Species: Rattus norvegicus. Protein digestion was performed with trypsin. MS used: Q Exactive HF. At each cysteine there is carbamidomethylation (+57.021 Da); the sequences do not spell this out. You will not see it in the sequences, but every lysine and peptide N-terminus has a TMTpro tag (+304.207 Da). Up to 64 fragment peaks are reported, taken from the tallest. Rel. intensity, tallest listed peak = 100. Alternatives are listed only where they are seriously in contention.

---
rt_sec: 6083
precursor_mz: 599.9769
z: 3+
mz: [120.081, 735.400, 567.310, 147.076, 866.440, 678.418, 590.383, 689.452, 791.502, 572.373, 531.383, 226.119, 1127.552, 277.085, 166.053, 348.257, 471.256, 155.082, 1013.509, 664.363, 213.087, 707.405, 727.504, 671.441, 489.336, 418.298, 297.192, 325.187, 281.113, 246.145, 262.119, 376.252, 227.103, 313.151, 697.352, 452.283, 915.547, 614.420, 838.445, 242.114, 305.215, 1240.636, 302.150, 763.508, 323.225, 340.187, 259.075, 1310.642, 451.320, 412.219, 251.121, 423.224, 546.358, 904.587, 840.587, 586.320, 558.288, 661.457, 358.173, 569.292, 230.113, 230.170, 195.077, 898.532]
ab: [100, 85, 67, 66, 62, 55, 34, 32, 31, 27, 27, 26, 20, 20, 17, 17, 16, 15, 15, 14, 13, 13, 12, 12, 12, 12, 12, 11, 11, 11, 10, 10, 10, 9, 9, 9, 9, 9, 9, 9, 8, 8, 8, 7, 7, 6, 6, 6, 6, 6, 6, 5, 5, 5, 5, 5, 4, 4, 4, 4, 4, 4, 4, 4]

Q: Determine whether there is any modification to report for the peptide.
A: No modifications to list.

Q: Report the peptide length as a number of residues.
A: Length: 14 residues.

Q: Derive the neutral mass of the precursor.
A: Take the m/z, subtract 1.00728, multiply what remains by 3, and you get 1796.909 Da.

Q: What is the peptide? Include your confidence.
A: FDPAMFNISPGAVQ (prob. 99%)

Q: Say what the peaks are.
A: 147.076 [y1]; 246.145 [y2]; 471.256 [y5]; 558.288 [y6]; 452.283 [b1]; 567.310 [b2]; 664.363 [b3]; 735.400 [b4]; 866.440 [b5]; 1013.509 [b6]; 1127.552 [b7]; 1240.636 [b8]; 1310.642 [b9-NH3]; 707.405 [a4]; 838.445 [a5]; 155.082 [int(PG)]; 213.087 [int(DP)]; 226.119 [int(PGA)]; 242.114 [int(SPG)]; 262.119 [int(FN)]; 313.151 [int(SPGA)]; 325.187 [int(PGAV)]; 412.219 [int(NISP)]; 120.081 [imm F]; 305.215 [whole tag]

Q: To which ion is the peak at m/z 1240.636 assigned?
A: It is b8 at m/z 1240.636: the first 8 residues (FDPAMFNI), charge 1+.

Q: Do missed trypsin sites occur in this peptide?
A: No missed cleavages.